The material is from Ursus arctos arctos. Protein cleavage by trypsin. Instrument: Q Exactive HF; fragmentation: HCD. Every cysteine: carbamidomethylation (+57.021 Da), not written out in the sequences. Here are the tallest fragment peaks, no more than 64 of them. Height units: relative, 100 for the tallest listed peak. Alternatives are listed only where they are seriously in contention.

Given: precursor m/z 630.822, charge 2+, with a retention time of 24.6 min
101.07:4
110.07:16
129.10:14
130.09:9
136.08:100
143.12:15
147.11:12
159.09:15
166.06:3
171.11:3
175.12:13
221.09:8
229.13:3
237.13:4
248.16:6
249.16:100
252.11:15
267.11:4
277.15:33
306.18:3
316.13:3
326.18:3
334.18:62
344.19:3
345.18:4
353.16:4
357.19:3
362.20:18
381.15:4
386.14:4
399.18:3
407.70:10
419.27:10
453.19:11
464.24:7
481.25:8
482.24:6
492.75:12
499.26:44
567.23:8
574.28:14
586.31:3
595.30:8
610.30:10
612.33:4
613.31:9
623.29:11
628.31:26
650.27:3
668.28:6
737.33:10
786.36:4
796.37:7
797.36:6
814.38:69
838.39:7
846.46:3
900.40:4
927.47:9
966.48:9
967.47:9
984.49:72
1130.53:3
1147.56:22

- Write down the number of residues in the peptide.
  It has 10 residues.

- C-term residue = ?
  Residue: lysine (K).

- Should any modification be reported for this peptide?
  No modification to report.

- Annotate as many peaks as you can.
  {"147.11": "y1 +K", "248.16": "y2 +T", "362.20": "y3 +N", "499.26": "y4 +H", "628.31": "y5 +E", "814.38": "y6 +W", "407.70": "y6++", "927.47": "y7 +I", "464.24": "y7++", "984.49": "y8 +G", "492.75": "y8++", "1147.56": "y9 +Y", "574.28": "y9++", "277.15": "b2 +IY", "334.18": "b3 +G", "129.10": "y1-H2O", "130.09": "y1-NH3", "344.19": "y3-H2O", "345.18": "y3-NH3", "481.25": "y4-H2O", "610.30": "y5-H2O", "796.37": "y6-H2O", "797.36": "y6-NH3", "399.18": "y6-NH3++", "966.48": "y8-H2O", "967.47": "y8-NH3", "1130.53": "y9-NH3", "249.16": "a2", "306.18": "a3", "143.12": "internal GI-CO", "171.11": "internal GI", "221.09": "internal YG", "252.11": "internal HN", "267.11": "internal EH", "316.13": "internal WE", "353.16": "internal HNT", "357.19": "internal GIW", "381.15": "internal EHN", "453.19": "internal WEH", "567.23": "internal WEHN", "110.07": "immonium H", "136.08": "immonium Y", "159.09": "immonium W"}

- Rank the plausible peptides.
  {"IYGIWEHNTK": "99%"}

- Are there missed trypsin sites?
  None.

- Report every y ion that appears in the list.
  y1, y2, y3, y4, y5, y6, y7, y8 and y9.